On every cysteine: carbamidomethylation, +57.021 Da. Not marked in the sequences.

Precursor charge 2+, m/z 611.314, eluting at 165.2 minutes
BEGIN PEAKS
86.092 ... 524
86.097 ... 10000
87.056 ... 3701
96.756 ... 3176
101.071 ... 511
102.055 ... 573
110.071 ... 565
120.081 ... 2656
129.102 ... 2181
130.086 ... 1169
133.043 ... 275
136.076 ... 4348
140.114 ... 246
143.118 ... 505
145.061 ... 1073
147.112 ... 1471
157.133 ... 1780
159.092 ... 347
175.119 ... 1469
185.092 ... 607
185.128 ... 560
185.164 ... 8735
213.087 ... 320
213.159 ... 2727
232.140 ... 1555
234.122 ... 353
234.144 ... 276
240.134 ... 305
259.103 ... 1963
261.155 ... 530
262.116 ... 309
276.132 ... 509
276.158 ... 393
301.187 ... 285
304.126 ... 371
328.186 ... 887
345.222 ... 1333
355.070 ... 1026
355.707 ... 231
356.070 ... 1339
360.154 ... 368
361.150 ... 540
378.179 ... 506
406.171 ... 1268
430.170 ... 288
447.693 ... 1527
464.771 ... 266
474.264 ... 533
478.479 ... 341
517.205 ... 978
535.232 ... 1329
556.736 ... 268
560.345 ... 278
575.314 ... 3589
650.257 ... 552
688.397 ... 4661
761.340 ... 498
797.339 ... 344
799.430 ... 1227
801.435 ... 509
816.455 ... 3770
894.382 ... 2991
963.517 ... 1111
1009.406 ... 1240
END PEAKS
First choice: SGNFQITELGR (confidence 0.99)
Mods: none; Formula: C52H84N16O18; Monoisotopic mass: 1220.6149 Da; Intensity explained: 48%; Backbone bonds with an ion: 9 of 10; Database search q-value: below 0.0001; Neutral mass: 1220.613 Da; Residues the ladder does not order: S1-G2
Marked peaks: 86.097 L/I immonium, 87.056 N immonium, 101.071 Q immonium, 102.055 E immonium, 120.081 F immonium, 145.061 b2, 175.119 y1, 232.140 y2, 234.122 internal NF-28, 259.103 b3, 262.116 internal NF, 276.132 internal FQ, 345.222 y3, 378.179 a4, 406.171 b4, 474.264 y4, 517.205 b5-17, 575.314 y5, 688.397 y6, 799.430 y7-17, 816.455 y7, 963.517 y8
Looks chimeric with: LVDPFDSGDEK [z=2] - 147.112 y1, 213.159 b2, 328.186 b3, 535.232 y5, 650.257 y6, 894.382 y8, 1009.406 y9

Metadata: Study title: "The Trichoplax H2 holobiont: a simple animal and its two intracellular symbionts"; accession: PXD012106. This one is from Trichoplax sp. H2. Conditions of this sample: material: whole animals. Cleavage enzyme: trypsin. Spectra from Q Exactive, fragmentation method HCD.